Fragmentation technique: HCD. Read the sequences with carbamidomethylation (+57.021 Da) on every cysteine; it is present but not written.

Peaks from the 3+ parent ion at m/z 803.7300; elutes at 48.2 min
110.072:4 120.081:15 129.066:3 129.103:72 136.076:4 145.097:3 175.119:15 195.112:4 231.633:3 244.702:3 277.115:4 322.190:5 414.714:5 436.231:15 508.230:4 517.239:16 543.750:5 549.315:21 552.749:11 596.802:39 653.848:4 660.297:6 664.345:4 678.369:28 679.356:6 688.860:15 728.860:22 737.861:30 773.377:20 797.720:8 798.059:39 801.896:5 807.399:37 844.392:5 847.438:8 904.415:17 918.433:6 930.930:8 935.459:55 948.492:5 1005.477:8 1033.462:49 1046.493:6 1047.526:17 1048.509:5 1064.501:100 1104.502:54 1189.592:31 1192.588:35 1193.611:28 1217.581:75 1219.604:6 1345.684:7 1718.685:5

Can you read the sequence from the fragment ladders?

The precursor is at m/z 803.7300, its charge is 3+, and its neutral mass is 2408.168 Da.

From the C-terminus, the y series, with water plus one proton (19.018) as its origin:
y1 175.119: +156.101 = R
y2 322.190: +147.071 = F
y3 436.231: +114.041 = N
y4 549.315: +113.084 = L/I
y5 678.369: +129.054 = E
y6 807.399: +129.030 = E
y7 935.459: +128.060 = Q
y8 1064.501: +129.042 = E
y9 1192.588: +128.087 = K
MH+ - last y ion: 1216.59 = a gap that this step does not resolve

The b ladder begins at 1.007 (a proton) and is read from the N-terminus:
b ion 660.297: +659.290 = a gap that this step does not resolve
b ion 773.377: +113.080 = L/I
b ion 904.415: +131.038 = M
b ion 1033.462: +129.047 = E
b ion 1104.502: +71.040 = A
b ion 1217.581: +113.079 = L/I
b ion 1345.684: +128.103 = K

Reading, N- to C-terminus: <gap 659.290>LMEALKEQEELNFR (unresolved stretches are given as masses). Read L as L or I.

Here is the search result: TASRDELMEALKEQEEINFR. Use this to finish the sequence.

- TASRDE: calculated 659.287, observed 659.290
Calculated mass 2408.164 Da; observed 2408.168 Da.

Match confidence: 0.99
Ions assigned: imm(F) (120.081); a_2 (145.097); y_1 (175.119); y_2 (322.190); y_3 (436.231); b_9-H2O++ (508.230); b_9++ (517.239); b_10-H2O++ (543.750); y_4 (549.315); b_10++ (552.749); y_9++ (596.802); b_6 (660.297); b_12-H2O++ (664.345); y_5 (678.369); y_11++ (688.860); b_13-H2O++ (728.860); b_13++ (737.861); b_7 (773.377); p-H2O+++ (797.720); p-NH3+++ (798.059); b_14++ (801.896); y_6 (807.399); b_8 (904.415); y_7-NH3 (918.433); b_16++ (930.930); y_7 (935.459); b_9 (1033.462); y_8-H2O (1046.493); y_8 (1064.501); b_10 (1104.502); a_11 (1189.592); y_9 (1192.588); b_11 (1217.581); b_12 (1345.684)